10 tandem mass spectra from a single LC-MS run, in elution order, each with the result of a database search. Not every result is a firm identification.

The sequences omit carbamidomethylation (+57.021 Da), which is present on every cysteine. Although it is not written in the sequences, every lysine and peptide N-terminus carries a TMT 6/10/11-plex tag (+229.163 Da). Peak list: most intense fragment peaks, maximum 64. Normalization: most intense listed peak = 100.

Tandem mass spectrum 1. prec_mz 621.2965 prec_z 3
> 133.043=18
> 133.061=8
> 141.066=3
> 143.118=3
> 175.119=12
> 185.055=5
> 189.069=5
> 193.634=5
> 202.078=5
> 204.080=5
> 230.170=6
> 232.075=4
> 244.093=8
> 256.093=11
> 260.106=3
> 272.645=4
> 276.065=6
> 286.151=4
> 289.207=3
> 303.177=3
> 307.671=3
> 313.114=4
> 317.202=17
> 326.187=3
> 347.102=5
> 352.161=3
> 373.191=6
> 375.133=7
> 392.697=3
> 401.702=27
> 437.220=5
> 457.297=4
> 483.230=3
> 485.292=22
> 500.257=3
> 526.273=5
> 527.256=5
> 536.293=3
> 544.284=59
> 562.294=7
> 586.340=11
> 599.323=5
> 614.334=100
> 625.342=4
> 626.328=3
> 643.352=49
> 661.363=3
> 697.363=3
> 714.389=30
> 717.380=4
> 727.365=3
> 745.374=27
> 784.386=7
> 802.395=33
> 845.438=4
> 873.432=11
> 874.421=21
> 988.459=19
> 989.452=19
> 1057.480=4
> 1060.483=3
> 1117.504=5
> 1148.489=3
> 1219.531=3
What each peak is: 133.043 -> C(cam) immonium | 141.066 -> internal-GT[-18.0106] | 175.119 -> y1 | 189.069 -> internal-MG | 204.080 -> internal-CA-CO | 230.170 -> whole tag | 232.075 -> internal-CA | 244.093 -> internal-GAD | 260.106 -> internal-MGA | 272.645 -> y5²⁺ | 276.065 -> internal-DC | 286.151 -> y2-NH3 | 289.207 -> a1 | 303.177 -> y2 | 317.202 -> b1 | 347.102 -> internal-ADC | 375.133 -> internal-MGAD | 457.297 -> a3 | 485.292 -> b3 | 526.273 -> y5-H2O | 527.256 -> y5-NH3 | 544.284 -> y5 | 586.340 -> a4 | 614.334 -> b4 | 625.342 -> y6-H2O | 626.328 -> y6-NH3 | 643.352 -> y6 | 697.363 -> y7-NH3 | 714.389 -> y7 | 717.380 -> a5 | 727.365 -> b5-H2O | 745.374 -> b5 | 784.386 -> b6-H2O | 802.395 -> b6 | 845.438 -> a7 | 873.432 -> b7 | 874.421 -> y8 | 988.459 -> b8 | 989.452 -> y9 | 1060.483 -> y10 | 1117.504 -> y11 | 1148.489 -> b9 | 1219.531 -> b10
Best candidate: SPAEMGADCAVGT[-18.0106]TQR (uncertain, 45%); else SPAEMGADCAVGTT[-18.0106]QR (uncertain, 45%)
The site of the modification is ambiguous.
From protein: glycine dehydrogenase (aminomethyl-transferring) (gcvP, A0A411DL98)

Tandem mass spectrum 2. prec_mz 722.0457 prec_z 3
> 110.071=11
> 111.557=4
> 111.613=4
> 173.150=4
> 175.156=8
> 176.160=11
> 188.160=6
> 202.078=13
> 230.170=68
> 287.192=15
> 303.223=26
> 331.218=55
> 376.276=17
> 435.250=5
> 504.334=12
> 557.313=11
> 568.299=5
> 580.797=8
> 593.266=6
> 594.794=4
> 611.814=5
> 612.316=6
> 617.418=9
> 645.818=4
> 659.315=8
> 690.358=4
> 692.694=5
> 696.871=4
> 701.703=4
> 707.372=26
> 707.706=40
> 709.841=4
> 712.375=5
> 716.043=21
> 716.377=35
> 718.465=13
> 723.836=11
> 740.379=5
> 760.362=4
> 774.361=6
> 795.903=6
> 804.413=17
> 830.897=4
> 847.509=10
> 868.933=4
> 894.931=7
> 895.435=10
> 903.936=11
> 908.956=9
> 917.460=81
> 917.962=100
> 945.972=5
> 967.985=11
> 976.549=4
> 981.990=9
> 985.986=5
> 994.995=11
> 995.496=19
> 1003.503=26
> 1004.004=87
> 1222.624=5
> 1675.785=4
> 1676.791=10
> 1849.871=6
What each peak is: nothing assigned
Best candidate: no reliable match

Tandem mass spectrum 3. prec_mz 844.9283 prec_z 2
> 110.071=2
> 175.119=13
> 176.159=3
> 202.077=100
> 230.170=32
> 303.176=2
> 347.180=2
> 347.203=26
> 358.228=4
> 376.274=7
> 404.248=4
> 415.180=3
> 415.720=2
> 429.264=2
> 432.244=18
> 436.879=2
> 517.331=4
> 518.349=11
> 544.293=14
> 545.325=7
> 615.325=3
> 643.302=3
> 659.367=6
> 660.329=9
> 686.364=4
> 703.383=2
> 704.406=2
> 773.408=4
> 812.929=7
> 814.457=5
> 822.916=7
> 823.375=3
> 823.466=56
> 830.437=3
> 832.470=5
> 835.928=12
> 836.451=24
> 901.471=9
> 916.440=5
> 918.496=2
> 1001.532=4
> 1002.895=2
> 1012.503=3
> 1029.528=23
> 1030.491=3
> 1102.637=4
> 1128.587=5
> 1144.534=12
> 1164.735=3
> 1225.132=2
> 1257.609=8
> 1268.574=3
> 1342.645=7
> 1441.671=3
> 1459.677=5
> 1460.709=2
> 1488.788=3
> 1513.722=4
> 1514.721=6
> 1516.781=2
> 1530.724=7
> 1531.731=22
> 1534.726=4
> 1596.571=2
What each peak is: 175.119 -> y1 | 230.170 -> whole tag | 347.203 -> y3 | 404.248 -> a1 | 415.180 -> internal-PTDT | 432.244 -> b1 | 517.331 -> a2 | 545.325 -> b2 | 643.302 -> y6-NH3 | 659.367 -> b3 | 660.329 -> y6 | 773.408 -> b4 | 830.437 -> b5 | 835.928 -> parent-H2O²⁺ | 901.471 -> b6 | 916.440 -> y9 | 1001.532 -> a7 | 1012.503 -> b7-NH3 | 1029.528 -> b7 | 1030.491 -> y10 | 1144.534 -> y11 | 1257.609 -> y12 | 1342.645 -> b10 | 1514.721 -> b12
Best candidate: W[+15.9949]LNNGAQPTDTAR (probable, 90%)
PTMs: oxidation on W1 | Formula: C69[13C]4H114N21[15N]O24 | Precursor mass error: -3.6 ppm | Matched intensity: 39%

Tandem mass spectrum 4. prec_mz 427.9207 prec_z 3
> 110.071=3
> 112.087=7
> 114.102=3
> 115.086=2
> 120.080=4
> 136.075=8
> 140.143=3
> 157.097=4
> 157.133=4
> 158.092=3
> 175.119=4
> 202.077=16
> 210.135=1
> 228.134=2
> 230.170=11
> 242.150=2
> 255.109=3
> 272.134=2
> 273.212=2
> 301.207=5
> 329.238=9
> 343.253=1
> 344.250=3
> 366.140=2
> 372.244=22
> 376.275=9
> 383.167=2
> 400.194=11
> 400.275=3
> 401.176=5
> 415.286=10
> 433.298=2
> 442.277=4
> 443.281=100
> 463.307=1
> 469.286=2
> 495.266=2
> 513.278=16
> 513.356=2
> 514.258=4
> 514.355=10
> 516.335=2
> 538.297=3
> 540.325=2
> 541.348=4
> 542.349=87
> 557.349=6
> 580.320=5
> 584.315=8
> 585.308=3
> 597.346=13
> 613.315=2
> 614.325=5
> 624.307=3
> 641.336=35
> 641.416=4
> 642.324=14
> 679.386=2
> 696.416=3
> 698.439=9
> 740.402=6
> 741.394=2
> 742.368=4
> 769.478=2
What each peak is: 112.087 -> R-NH3 immonium | 157.097 -> internal-VG | 158.092 -> y1-NH3 | 175.119 -> y1 | 228.134 -> internal-VGA | 230.170 -> whole tag | 242.150 -> internal-AAV | 272.134 -> y2-NH3 | 273.212 -> a1 | 301.207 -> b1 | 344.250 -> a2 | 372.244 -> b2 | 383.167 -> y3-NH3 | 400.194 -> y3 | 415.286 -> a3 | 443.281 -> b3 | 495.266 -> y4-H2O | 513.278 -> y4 | 514.355 -> a4 | 542.349 -> b4 | 584.315 -> y5 | 624.307 -> y6-NH3 | 641.336 -> y6 | 641.416 -> b5 | 698.439 -> b6 | 740.402 -> y7 | 769.478 -> b7
Best candidate: AAAVVGALE[-18.0106]NR (probable, 90%)
PTMs: dehydration on E9 | Formula: C53[13C]4H97N16[15N]O16 | Precursor mass error: -0.1 ppm | Matched intensity: 70% | From protein: OmpA family protein (EU348_05920, A0A411DK54)

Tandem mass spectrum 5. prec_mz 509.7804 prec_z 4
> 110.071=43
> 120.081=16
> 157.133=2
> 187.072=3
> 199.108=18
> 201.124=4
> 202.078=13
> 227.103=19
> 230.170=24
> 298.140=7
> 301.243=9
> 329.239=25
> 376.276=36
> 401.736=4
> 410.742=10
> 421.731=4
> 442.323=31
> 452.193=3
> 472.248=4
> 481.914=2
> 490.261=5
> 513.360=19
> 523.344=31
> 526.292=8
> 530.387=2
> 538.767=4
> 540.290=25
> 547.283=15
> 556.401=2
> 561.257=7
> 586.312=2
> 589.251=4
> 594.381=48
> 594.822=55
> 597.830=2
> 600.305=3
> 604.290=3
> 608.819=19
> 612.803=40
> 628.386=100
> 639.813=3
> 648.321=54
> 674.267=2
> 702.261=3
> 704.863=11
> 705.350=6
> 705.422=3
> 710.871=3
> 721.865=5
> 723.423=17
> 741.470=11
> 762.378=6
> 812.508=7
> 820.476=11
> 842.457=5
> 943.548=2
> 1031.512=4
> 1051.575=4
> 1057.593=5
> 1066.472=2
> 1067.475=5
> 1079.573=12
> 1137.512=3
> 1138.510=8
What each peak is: 110.071 -> H immonium | 120.081 -> F immonium | 187.072 -> internal-AD | 230.170 -> whole tag | 301.243 -> a1 | 329.239 -> b1 | 376.276 -> y1 | 421.731 -> y5²⁺ | 442.323 -> b2 | 490.261 -> y6²⁺ | 513.360 -> b3 | 523.344 -> y2 | 538.767 -> y7-NH3²⁺ | 547.283 -> y7²⁺ | 594.381 -> y3 | 597.830 -> b9²⁺ | 604.290 -> y8-NH3²⁺ | 612.803 -> y8²⁺ | 628.386 -> b4 | 639.813 -> y9-NH3²⁺ | 648.321 -> y9²⁺ | 704.863 -> y10²⁺ | 721.865 -> b11²⁺ | 741.470 -> b5 | 762.378 -> y11²⁺ | 812.508 -> b6 | 842.457 -> y5 | 943.548 -> b7 | 1057.593 -> b8
Best candidate: VLADLAMNHPEAFK with a sodium ion in place of a proton (+21.982 Da); the site is not settled (probable, 90%)

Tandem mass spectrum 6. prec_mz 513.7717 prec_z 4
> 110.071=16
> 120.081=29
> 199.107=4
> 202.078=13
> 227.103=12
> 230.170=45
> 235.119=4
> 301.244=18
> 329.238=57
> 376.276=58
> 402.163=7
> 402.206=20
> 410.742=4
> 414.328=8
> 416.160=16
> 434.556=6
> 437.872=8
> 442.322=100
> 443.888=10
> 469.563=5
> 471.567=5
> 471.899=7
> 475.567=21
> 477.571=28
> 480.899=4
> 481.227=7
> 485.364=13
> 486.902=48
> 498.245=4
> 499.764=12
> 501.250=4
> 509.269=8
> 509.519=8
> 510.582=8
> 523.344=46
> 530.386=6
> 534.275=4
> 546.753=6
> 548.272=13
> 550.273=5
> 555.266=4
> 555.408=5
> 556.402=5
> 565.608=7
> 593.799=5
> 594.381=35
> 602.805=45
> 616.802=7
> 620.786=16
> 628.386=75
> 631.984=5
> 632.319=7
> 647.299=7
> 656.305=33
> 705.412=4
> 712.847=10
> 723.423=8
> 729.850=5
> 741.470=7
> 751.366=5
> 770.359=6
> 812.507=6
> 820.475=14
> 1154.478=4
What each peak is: nothing assigned
Best candidate: no peptide assigned

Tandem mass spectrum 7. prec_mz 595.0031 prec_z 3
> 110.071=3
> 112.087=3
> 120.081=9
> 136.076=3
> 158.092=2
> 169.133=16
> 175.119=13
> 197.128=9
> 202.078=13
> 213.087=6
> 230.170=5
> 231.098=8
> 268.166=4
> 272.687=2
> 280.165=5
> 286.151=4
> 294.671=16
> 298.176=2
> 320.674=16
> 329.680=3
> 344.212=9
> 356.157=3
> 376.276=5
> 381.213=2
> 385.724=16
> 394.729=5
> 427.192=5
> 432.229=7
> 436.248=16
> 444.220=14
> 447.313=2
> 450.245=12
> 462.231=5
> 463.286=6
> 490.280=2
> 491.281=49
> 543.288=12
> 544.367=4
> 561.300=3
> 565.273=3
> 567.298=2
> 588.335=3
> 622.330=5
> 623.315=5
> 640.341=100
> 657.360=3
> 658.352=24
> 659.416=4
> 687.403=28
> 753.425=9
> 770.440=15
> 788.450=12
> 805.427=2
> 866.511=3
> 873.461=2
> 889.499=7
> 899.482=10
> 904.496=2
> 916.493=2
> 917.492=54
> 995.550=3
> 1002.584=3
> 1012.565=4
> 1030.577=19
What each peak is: nothing assigned
Best candidate: unassigned

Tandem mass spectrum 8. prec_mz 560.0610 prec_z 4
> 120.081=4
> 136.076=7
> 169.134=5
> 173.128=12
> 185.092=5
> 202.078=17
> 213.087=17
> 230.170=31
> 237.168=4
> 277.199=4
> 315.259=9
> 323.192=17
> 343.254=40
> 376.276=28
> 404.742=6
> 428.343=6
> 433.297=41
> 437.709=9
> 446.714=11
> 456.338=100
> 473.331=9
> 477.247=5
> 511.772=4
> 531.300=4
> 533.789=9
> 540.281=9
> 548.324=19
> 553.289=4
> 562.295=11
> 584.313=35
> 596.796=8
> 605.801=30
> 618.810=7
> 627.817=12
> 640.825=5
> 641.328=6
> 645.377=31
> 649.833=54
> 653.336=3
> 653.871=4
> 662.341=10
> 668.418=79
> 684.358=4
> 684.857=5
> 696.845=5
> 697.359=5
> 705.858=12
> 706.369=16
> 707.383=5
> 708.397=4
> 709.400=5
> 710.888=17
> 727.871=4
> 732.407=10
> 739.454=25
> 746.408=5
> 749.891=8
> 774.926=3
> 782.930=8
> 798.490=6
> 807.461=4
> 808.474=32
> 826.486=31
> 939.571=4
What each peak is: nothing assigned
Best candidate: no peptide assigned

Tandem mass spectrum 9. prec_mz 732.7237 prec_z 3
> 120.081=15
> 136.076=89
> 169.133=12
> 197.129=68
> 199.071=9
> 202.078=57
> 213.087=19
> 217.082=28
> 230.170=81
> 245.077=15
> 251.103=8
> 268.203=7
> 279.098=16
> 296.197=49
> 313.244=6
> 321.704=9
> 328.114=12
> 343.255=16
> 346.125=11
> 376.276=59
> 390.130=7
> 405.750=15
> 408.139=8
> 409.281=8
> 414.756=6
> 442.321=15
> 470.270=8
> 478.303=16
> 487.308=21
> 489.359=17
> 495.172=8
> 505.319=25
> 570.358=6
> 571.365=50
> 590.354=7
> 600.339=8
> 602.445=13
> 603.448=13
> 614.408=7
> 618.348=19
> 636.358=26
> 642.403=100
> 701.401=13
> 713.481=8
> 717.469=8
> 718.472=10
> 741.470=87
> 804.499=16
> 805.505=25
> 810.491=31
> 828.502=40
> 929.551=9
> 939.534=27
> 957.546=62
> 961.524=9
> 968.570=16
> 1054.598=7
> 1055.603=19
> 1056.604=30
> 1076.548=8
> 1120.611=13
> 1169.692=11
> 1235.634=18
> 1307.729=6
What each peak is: 136.076 -> Y immonium | 169.133 -> internal-T[-18.0106]L-CO | 197.129 -> internal-T[-18.0106]L | 199.071 -> internal-SE-H2O | 213.087 -> internal-ET[-18.0106] | 217.082 -> internal-SE | 230.170 -> whole tag | 245.077 -> internal-DE | 251.103 -> internal-YD-CO | 279.098 -> internal-YD | 328.114 -> internal-DET[-18.0106] | 343.255 -> b1 | 376.276 -> y1 | 390.130 -> internal-EYD-H2O | 408.139 -> internal-EYD | 442.321 -> b2 | 487.308 -> y2-H2O | 495.172 -> internal-SEYD | 505.319 -> y2 | 571.365 -> b3 | 614.408 -> a4 | 618.348 -> y3-H2O | 636.358 -> y3 | 642.403 -> b4 | 713.481 -> a5 | 741.470 -> b5 | 810.491 -> b6-H2O | 828.502 -> b6 | 929.551 -> a7 | 939.534 -> b7-H2O | 957.546 -> b7 | 961.524 -> y6 | 1076.548 -> y7 | 1120.611 -> b8 | 1235.634 -> b9
Best candidate: LVEAVSEYDET[-18.0106]LMEK (uncertain, 55%); else LVEAVSEYDE[-18.0106]TLMEK (outside chance, 25%); else another sequence or form (outside chance, 20%)
The site of the modification is ambiguous.

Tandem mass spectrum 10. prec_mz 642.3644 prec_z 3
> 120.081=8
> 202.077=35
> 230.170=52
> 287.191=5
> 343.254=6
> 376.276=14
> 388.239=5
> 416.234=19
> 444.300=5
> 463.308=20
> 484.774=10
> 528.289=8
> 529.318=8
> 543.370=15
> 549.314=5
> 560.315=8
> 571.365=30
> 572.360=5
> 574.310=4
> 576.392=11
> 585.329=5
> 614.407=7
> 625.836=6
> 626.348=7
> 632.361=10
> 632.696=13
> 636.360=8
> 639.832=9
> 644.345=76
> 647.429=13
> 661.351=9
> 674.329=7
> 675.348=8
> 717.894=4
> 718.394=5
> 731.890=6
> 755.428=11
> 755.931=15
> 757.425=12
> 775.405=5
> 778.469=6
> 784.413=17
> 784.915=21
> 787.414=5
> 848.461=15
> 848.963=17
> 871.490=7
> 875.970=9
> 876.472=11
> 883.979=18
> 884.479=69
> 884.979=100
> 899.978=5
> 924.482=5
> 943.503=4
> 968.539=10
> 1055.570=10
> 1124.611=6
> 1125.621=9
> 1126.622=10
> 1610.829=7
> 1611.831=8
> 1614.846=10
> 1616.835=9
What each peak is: nothing assigned
Best candidate: unassigned

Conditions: The sample derives from Chryseobacterium sp. P567. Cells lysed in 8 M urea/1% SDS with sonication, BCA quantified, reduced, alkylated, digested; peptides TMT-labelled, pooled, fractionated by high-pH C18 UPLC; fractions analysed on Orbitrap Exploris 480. Sample conditions: strain: WX1; material: cells; time: 24 h; medium: doxycycline degradation medium. Enzyme used for proteolysis: trypsin. Instrument and fragmentation method: Orbitrap Exploris 480, HCD.